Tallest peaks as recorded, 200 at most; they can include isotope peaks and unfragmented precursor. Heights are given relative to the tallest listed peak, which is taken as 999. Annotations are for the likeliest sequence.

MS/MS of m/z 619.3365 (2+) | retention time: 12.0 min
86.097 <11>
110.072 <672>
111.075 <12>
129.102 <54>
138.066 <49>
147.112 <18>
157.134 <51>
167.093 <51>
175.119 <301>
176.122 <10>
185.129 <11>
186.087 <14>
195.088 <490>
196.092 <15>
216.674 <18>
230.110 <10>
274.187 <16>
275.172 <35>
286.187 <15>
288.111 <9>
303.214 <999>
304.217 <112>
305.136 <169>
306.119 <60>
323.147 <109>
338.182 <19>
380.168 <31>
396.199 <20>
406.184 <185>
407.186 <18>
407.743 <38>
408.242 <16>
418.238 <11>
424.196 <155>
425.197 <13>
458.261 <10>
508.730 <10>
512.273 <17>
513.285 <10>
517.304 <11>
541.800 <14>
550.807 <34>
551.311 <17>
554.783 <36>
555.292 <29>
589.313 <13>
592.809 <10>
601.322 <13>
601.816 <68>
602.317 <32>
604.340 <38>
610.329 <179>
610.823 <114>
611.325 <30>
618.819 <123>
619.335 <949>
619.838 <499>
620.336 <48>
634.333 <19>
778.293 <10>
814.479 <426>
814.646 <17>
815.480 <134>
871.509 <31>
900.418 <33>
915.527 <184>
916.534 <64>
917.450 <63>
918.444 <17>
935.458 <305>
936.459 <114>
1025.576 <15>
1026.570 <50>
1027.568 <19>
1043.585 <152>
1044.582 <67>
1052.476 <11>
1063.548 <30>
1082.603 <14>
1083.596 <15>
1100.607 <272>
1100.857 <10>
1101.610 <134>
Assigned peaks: 86.097 immonium L/I, 110.072 immonium H, 111.075 immonium H isotope, 167.093 a2+, 175.119 y1+, 176.122 y1+ isotope, 186.087 internal GQ, 195.088 b2+, 196.092 b2+ isotope, 286.187 y2-NH3+, 303.214 y2+, 304.217 y2+ isotope, 305.136 b3-H2O+, 306.119 b3-NH3+, 323.147 b3+, 396.199 a4+, 406.184 b4-H2O+, 407.186 b4-H2O+ isotope, 407.743 y7++, 408.242 y7++ isotope, 418.238 y3+, 424.196 b4+, 425.197 b4+ isotope, 512.273 internal PLSVD, 517.304 y4+, 541.800 y10-H2O++, 550.807 y10++, 551.311 y10++ isotope, 604.340 y5+, 610.329 prec-H2O++, 610.823 prec-NH3++, 611.325 prec-NH3++ isotope, 619.335 prec++, 619.838 prec++ isotope, 620.336 prec++ 2nd isotope, 634.333 b6+, 814.479 y7+, 815.480 y7+ isotope, 915.527 y8+, 916.534 y8+ isotope, 917.450 b9-H2O+, 935.458 b9+, 936.459 b9+ isotope, 1025.576 y9-H2O+, 1043.585 y9+, 1044.582 y9+ isotope, 1063.548 b10+, 1082.603 y10-H2O+, 1100.607 y10+, 1101.610 y10+ isotope
Best match: HGQTPLSVDKR (confidence 0.99)
Modifications: none | Molecular formula: C52H88N18O17 | Share of listed intensity explained: 89% | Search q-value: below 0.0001 | Protein: Bifunctional protein (Ribonuclease H/phosphoglycerate mutase) (FRAAL2221, Q0RNL6) | Location: 199-209 | Species: Frankia alni | Precursor neutral mass: 1236.658 Da | Stretches of unproven order: P5-L6

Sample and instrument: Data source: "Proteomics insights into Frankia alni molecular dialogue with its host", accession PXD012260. Species sampled: Frankia alni ACN14a. The proteins were cleaved with trypsin. The instrument in this experiment was Q Exactive.